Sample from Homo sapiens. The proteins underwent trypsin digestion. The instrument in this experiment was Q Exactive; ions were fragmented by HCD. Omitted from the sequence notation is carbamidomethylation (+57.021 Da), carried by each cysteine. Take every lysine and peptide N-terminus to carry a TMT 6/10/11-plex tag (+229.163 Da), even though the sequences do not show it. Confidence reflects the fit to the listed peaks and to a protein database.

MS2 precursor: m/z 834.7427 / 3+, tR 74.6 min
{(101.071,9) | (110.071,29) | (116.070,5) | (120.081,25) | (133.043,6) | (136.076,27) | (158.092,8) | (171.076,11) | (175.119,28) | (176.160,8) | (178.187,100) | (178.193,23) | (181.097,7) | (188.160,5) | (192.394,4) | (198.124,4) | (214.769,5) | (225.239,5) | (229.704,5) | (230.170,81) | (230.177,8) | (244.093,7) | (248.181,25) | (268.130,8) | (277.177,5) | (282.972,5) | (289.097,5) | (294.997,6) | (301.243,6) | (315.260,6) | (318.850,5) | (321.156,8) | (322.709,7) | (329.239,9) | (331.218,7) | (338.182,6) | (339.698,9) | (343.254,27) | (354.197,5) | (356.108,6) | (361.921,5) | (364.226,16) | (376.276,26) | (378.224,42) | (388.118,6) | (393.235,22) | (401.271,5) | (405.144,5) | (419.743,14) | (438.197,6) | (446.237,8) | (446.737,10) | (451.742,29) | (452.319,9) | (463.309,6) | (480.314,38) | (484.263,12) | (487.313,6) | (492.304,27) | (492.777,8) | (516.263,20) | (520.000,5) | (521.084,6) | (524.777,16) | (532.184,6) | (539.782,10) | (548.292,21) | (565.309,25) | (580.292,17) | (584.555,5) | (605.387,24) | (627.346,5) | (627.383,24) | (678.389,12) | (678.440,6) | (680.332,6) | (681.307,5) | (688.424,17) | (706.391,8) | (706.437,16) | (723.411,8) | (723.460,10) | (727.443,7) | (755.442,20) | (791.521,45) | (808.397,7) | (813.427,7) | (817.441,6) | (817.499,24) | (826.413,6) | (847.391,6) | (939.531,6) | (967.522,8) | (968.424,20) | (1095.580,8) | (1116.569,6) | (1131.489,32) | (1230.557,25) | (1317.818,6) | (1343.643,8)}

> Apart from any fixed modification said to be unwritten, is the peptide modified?
Yes. Modification(s): oxidation on M5.

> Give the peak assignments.
y1 +R 175.119, y2 +Y 338.182, y4 +QV 565.309, y5 +D 680.332, y6 +Q 808.397, y7 +C 968.424, y8 +Y 1131.489, y9 +V 1230.557, y10 +I 1343.643, b1 +L 343.254, b2 +H 480.314, b3 +F 627.383, b4 +Q 755.442, b4 2+ 378.224, b5 2+ +M(+15.99) 451.742, b6 2+ +E 516.263, b7 2+ +Q 580.292, y1-NH3 158.092, y2-NH3 321.156, b6-CH4SO 967.522, b7-CH4SO 1095.580, a1 315.260, a2 452.319, a4 727.443, QM(+15.99)E internal 405.144, CQDQ internal 532.184, Imm-Q 101.071, Imm-H 110.071, Imm-F 120.081, Imm-C(cam) 133.043, Imm-Y 136.076, whole tag 230.170

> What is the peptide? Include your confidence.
{"LHFQM(+15.99)EQIVYCQDQVYR": "99%"}

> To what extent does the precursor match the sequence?
Expected m/z 834.7418; deviation +1.1 ppm.

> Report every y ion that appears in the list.
y1, y2, y4, y5, y6, y7, y8, y9 and y10.